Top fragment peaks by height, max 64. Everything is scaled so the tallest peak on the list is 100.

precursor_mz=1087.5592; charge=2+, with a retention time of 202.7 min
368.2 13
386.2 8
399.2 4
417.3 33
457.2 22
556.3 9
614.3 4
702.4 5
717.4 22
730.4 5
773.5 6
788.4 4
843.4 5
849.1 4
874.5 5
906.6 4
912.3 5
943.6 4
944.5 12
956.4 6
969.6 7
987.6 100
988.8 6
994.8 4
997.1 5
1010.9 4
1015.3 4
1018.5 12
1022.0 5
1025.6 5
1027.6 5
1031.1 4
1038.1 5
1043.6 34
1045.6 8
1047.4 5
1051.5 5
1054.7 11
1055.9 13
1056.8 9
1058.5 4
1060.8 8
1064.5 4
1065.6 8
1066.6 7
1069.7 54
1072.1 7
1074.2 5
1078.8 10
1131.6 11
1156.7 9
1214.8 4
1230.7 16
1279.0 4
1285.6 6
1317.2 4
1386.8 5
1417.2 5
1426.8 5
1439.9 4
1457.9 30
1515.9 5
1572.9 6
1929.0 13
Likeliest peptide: (tmt)-NEEDATELVTLAQAVN(deam)AR
P(correct): 90%
Alternative assignments: (tmt)-NEEDATELVTLAQ(deam)AVNAR [5%]
PTMs: a TMT 6/10/11-plex tag on the N-terminus and deamidation on N16
Formula: C88[13C]4H153N24[15N]O35
Error: -1.2 ppm
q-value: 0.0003
Protein match: Ubiquitin-like modifier-activating enzyme 1 (Uba1, Q5U300)
Species: Rattus norvegicus
Peak assignments (best match): y10 = 1043.6 | y14 = 1457.9 | b4 = 717.4 | b9 = 1230.7 | b16 = 1929.0 | y9 = 944.5 | b7 = 1018.5 | b8 = 1131.6 | prec-H2O^2 = 1078.8 | y11 = 1156.7 | y12 = 1285.6 | y15 = 1572.9 | b12 = 1515.9 | y13 = 1386.8 | y8 = 843.4 | y10-H2O = 1025.6 | b11-H2O = 1426.8 | y7 = 730.4 | y14-H2O = 1439.9 | b5 = 788.4

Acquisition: The biological material was derived from Rattus norvegicus. The sample: strain: Han Wistar (RjHan:WI); time: 12 weeks on diet; diet: CDAA and CSAA animals mixed in one TMT plex. Proteins were cut into peptides with trypsin. The mass spectrometer used was Orbitrap Fusion Lumos, with CID as the fragmentation method. MS2 resolution: low (0.5 m/z tolerance).